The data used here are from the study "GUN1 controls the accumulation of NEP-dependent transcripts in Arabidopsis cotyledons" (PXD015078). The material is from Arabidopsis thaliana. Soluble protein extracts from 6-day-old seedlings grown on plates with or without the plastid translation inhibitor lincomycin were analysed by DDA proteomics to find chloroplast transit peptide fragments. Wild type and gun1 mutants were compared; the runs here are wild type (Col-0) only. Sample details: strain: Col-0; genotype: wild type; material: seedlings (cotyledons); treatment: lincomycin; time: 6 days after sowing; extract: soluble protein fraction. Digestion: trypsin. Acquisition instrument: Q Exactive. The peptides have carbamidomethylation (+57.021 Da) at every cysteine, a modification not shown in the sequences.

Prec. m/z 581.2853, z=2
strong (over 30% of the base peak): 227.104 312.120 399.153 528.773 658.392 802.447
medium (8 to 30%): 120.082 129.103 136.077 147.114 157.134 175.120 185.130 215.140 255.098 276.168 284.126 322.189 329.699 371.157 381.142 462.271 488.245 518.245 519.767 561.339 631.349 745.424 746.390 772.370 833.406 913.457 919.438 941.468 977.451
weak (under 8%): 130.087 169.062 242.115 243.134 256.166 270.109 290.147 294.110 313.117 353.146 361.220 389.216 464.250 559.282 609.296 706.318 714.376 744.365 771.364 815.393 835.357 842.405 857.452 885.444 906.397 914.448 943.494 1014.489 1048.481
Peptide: ALAAEM(ox)APDTR (0.99)
Modifications: oxidation on M6
Molecular formula: C47H80N14O18S
Explained intensity: 17%
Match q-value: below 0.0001
Observed mass: 1160.556 Da
Order not fixed by the main ion series: A1-L2
Annotation: 157.13 [a2]; 175.12 [y1]; 185.13 [b2]; 256.17 [b3]; 276.17 [y2]; 488.25 [y4]; 559.28 [y5]; 706.32 [y6]; 771.36 [b8]; 835.36 [y7]; 842.41 [y8-CH4SO]; 906.40 [y8]; 977.45 [y9]